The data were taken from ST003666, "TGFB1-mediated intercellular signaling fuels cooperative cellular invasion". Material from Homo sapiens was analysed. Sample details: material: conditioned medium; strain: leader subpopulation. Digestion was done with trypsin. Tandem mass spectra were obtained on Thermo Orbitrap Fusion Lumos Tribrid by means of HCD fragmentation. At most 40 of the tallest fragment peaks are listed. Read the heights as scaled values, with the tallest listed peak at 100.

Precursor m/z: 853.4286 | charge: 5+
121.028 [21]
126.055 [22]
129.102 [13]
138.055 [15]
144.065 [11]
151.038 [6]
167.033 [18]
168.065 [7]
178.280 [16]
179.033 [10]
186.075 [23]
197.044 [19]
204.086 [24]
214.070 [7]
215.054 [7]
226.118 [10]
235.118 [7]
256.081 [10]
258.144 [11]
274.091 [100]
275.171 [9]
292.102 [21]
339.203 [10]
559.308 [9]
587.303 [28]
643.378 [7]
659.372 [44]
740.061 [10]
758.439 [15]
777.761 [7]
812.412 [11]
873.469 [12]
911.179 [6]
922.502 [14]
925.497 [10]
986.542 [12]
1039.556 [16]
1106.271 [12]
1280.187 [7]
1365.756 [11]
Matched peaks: none made
Best match: unidentified
Observed mass: 4262.107 Da